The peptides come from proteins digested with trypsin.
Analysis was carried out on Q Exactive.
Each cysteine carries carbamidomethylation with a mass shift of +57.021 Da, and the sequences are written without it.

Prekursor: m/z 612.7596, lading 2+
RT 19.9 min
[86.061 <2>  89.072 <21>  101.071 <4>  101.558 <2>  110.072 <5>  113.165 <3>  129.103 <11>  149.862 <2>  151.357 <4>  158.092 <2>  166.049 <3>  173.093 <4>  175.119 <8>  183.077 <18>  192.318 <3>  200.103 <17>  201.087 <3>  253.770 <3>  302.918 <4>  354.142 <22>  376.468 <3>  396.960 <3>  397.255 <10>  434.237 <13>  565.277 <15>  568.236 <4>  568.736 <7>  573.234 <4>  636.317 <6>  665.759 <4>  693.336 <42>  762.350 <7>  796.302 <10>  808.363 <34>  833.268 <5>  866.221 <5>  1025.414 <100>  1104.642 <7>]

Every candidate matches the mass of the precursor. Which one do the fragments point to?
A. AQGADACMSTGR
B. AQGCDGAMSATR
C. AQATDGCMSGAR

Candidate B: AQGCDGAMSATR. b and y ions with a match: 3 for A, 8 for B and 3 for C.

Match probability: 99%
Interpreted peaks: {"101.071": "imm(Q)", "158.092": "y1-NH3", "173.093": "internal AT", "175.119": "y1", "183.077": "b2-NH3", "200.103": "b2", "434.237": "y4", "565.277": "y5", "568.236": "y11-H2O 2+", "636.317": "y6", "693.336": "y7", "808.363": "y8", "1025.414": "y10"}